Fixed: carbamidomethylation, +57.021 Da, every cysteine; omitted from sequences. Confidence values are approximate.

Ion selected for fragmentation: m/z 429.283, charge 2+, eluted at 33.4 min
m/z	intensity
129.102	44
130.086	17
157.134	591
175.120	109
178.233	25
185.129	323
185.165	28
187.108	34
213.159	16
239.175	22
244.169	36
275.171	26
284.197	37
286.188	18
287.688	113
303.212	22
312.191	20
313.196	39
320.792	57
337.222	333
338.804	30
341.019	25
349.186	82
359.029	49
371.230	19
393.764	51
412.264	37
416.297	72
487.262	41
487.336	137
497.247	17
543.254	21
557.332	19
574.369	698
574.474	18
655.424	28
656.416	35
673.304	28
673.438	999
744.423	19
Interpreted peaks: 157.13 = a2 | 175.12 = y1 | 185.13 = b2 | 185.17 = int(IV-CO) | 187.11 = int(VS) | 213.16 = int(IV) | 244.17 = y4^2+ | 284.20 = b3 | 286.19 = y2-NH3 | 287.69 = y5^2+ | 303.21 = y2 | 337.22 = y6^2+ | 371.23 = b4 | 393.76 = y7^2+ | 416.30 = y3 | 487.34 = y4 | 574.37 = y5 | 655.42 = y6-H2O | 656.42 = y6-NH3 | 673.44 = y6
Assignment: AIVSALKR (99%)
Mods: none; Formula: C38H72N12O10; Share of listed intensity explained: 85%; Cleavages seen: 7 of 7

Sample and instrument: The digesting enzyme was trypsin. Which instrument and fragmentation? Orbitrap Fusion Lumos and HCD.